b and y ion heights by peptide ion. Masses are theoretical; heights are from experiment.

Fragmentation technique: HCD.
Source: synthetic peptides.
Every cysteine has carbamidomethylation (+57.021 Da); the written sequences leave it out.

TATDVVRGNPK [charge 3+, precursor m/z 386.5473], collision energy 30
147.1128 16 y1
173.0921 26 b2
244.1656 40 y2
335.7034 3 y6^2+
358.2085 2 y3
385.2376 34 y7^2+
415.2299 5 y4
442.7511 18 y8^2+
493.2749 100 y9^2+
528.7935 43 y10^2+
571.3311 7 y5
670.3995 15 y6
769.4679 11 y7
884.4948 12 y8

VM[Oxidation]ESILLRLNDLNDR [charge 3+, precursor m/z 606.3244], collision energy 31
175.1190 9 y1
247.1111 11 b2
376.1537 3 b3
463.1857 1 b4
508.2676 3 y8^2+
517.2729 12 y4
564.8096 8 y9^2+
621.3517 18 y10^2+
677.8937 14 y11^2+
721.4097 41 y12^2+
746.3428 2 y6
785.9310 100 y13^2+
859.4487 23 y14^2+

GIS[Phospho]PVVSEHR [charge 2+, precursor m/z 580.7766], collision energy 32
171.1128 6 b2
175.1190 18 y1
312.1779 30 y2
314.1641 2 y5^2+
338.1112 13 b3
412.2247 34 y7^2+
441.2205 7 y3
528.2525 52 y4
627.3209 100 y5
726.3893 32 y6
823.4421 56 y7
990.4404 2 y8

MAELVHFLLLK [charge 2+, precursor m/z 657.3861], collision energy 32
147.1128 55 y1
203.0849 73 b2
260.1969 39 y2
332.1275 100 b3
373.2809 16 y3
385.7498 15 y6^2+
414.7073 4 b7^2+
435.2840 8 y7^2+
445.2115 35 b4
471.2493 3 b8^2+
486.3650 16 y4
491.8260 15 y8^2+
527.7913 2 b9^2+
544.2800 8 b5
556.3474 25 y9^2+
591.8659 39 y10^2+
633.4334 32 y5
681.3389 17 b6
770.4923 86 y6
828.4073 20 b7
869.5607 57 y7
941.4913 28 b8
982.6448 28 y8
1054.5754 34 b9
1111.6874 29 y9
1167.6594 8 b10
1182.7245 16 y10

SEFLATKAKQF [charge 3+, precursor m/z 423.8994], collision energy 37
166.0863 47 y1
217.0819 100 b2
294.1448 32 y2
361.7134 13 y6^2+
364.1503 15 b3
397.2320 20 y7^2+
422.2398 52 y3
453.7740 12 y8^2+
493.2769 44 y4
621.3719 37 y5
722.4196 35 y6
777.4141 6 b7
793.4567 49 y7
906.5407 9 y8

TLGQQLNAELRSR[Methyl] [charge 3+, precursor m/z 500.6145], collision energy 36
189.1346 5 y1
215.1390 9 b2
273.1795 3 y4^2+
276.1666 2 y2
373.2194 2 y6^2+
430.2408 8 y7^2+
486.7829 12 y8^2+
545.3518 3 y4
550.8122 17 y9^2+
614.8415 7 y10^2+
643.3522 100 y11^2+
699.8942 4 y12^2+
745.4315 2 y6
859.4744 4 y7

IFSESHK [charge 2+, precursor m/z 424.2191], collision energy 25
147.1128 2 y1
261.1598 17 b2
284.1717 3 y2
348.1918 1 b3
367.6770 11 y6^2+
371.2037 6 y3
500.2463 4 y4
587.2784 100 y5
734.3468 54 y6